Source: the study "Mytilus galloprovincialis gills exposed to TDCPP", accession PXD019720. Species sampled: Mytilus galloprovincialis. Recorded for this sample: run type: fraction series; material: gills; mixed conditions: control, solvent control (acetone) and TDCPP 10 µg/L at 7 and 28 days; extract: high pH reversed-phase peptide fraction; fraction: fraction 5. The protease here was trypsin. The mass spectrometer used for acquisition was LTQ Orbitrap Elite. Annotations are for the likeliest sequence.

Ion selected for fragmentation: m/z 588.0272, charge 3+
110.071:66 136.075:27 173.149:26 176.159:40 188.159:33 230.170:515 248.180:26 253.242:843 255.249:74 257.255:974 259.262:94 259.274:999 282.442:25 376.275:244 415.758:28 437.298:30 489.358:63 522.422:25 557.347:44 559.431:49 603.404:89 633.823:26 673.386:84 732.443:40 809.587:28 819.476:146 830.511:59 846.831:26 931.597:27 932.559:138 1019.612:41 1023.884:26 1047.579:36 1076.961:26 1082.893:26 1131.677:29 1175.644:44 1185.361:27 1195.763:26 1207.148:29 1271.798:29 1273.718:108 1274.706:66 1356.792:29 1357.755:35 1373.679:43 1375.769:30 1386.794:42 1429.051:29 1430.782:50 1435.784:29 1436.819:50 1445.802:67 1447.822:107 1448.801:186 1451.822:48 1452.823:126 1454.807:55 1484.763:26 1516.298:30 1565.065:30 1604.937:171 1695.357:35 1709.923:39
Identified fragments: 230.170 tag ion | 376.275 y1 | 819.476 y5 | 932.559 y6 | 1273.718 b7 | 603.404 y3 | 489.358 y2 | 830.511 b3 | 559.431 a1 | 1175.644 y8 | 1386.794 b8 | 732.443 y4 | 1047.579 y7 | 415.758 b3(2+)
Top hit: [TMT6plex]-K[TMT6plex]QDLSENIK[TMT6plex] (confidence 0.99)
Precursor error: -0.4 ppm
Matched intensity: 24%
Bond coverage: 8 of 8
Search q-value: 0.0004
Protein: Uncharacterized protein (MGAL_10B046198, A0A8B6DUF4)
Residues: 158-166
Neutral mass: 1761.060 Da
Order taken from the database: none